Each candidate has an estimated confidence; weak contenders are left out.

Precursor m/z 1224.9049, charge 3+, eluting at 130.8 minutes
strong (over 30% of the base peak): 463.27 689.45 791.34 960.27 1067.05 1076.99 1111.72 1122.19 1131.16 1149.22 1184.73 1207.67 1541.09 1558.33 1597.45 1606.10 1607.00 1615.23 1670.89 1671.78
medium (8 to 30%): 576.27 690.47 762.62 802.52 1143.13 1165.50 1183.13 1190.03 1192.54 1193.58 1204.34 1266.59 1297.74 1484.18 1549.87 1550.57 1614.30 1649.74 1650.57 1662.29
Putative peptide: EC[+57.0215]ENC[+57.0215]DC[+57.0215]LQGFQLTHSLGGGTGSGM[+15.9949]GTLLISK[+229.1629] (confidence 0.90)
Error: +1.0 ppm; Explained intensity: 21%; Measured neutral mass: 3671.693 Da; Stretches of unproven order: E1-G10, F11-G18, G19-T21, G22-M25, G26-T27, S31-K32
Peak annotations:
m/z 463.27: y2 +SK[+229.1629]
m/z 576.27: y3 +I
m/z 689.45: y4 +L
m/z 802.52: y5 +L
m/z 960.27: y7 +GT
m/z 762.62: y14 2+
m/z 1204.34: y22 2+
m/z 1183.13: b21 2+
m/z 1606.10: b30 2+
m/z 690.47: y4 isotope

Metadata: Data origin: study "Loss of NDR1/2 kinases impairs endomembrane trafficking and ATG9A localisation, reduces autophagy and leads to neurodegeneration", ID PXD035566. In terms of species, the sample is from Mus musculus. The sample: strain: C57BL/6J background; material: hippocampus; time: postnatal day 20; extract: total proteome (phospho-enrichment flow-through), high-pH reversed-phase fraction; tmt mix: 5 control and 5 Ndr1/2 double knockout hippocampi; fraction: high-pH fraction 4. For digestion, trypsin was used. These are CID spectra acquired on Orbitrap Eclipse. Fragment m/z values are accurate only to about 0.5.